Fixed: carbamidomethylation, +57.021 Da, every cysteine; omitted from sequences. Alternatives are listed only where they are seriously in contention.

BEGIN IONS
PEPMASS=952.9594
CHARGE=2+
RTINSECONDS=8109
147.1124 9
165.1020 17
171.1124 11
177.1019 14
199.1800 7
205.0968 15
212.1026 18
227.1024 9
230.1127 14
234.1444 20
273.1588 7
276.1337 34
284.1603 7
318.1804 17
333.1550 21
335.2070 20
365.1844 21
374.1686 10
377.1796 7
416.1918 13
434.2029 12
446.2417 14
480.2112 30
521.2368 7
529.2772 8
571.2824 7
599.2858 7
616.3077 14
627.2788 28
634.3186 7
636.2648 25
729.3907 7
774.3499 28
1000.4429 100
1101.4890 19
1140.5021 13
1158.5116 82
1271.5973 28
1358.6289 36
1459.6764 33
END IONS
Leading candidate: IGFQTSLGTPEFFDMSK (high)
Elemental formula: C87H129N19O27S
Cleavages seen: 14 of 16
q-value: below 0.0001
Source protein: Chromosome passenger complex (CPC) protein INCENP N terminal (LtaPh_3539500, A0A640KUY9)
Order taken from the database: I1-G2, P10-E11
What each peak is: 147.1124 y1; 234.1444 y2; 365.1844 y3; 480.2112 y4; 627.2788 y5; 774.3499 y6; 1000.4429 y8; 1101.4890 y9; 1158.5116 y10; 1271.5973 y11; 1358.6289 y12; 1459.6764 y13; 171.1124 b2; 318.1804 b3; 446.2417 b4; 634.3186 b6; 1140.5021 y10-18; 529.2772 b5-18; 616.3077 b6-18; 729.3907 b7-18; 177.1019 int GF-28; 205.0968 int GF; 212.1026 int QT-18; 227.1024 int PE; 230.1127 int QT; 276.1337 int FQ; 333.1550 int GFQ; 374.1686 int PEF; 377.1796 int FQT; 434.2029 int GFQT; 521.2368 int PEFF; 636.2648 int PEFFD

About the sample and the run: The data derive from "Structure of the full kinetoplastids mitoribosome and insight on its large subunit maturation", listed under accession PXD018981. Species listed for the study: Leishmania tarentolae and Trypanosoma cruzi cruzi. Proteins were digested with trypsin. Spectra were recorded on Q Exactive using HCD fragmentation.